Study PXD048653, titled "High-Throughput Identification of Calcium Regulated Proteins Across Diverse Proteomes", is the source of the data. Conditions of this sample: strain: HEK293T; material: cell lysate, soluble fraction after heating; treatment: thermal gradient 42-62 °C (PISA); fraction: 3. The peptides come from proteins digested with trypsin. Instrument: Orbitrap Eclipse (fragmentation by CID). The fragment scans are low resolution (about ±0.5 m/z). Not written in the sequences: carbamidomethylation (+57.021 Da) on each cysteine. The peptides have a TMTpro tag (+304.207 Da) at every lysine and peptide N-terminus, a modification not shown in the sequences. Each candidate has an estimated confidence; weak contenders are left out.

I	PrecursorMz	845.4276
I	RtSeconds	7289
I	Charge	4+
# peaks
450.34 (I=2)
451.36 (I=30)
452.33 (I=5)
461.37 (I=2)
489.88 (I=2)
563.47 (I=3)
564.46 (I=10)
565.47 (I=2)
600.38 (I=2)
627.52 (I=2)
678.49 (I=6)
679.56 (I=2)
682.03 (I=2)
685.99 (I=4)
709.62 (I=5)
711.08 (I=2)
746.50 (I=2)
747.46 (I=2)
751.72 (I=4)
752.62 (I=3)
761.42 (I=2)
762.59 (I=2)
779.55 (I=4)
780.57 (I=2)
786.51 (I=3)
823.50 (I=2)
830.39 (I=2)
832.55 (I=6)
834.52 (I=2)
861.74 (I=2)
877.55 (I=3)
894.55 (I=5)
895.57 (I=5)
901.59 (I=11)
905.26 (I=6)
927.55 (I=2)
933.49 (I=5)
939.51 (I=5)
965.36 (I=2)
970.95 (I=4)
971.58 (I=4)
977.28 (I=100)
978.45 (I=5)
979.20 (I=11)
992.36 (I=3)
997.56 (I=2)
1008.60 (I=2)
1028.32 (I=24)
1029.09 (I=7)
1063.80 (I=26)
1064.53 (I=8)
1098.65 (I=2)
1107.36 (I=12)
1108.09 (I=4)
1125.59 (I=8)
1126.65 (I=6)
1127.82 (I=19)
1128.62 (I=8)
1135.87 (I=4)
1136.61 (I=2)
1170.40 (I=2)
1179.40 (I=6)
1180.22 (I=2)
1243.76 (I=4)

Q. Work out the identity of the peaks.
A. y1 (451.36); y1 M+1 (452.33); y2 (564.46); y2 M+1 (565.47); y3 (678.49); y3 M+1 (679.56); y4 (779.55); y4 M+1 (780.57); y5-NH3 (877.55); y5 (894.55); b15++ (1028.32); b16++ (1063.80); b17++ (1107.36)

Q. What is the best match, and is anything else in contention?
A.
1. ANICSLDFHPYGEFVASGSQDTNIK 99%

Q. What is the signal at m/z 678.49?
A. The peak at m/z 678.49 is y3: the last 3 residues (NIK), charge 1+.

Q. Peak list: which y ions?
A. y1, y2, y3, y4 and y5.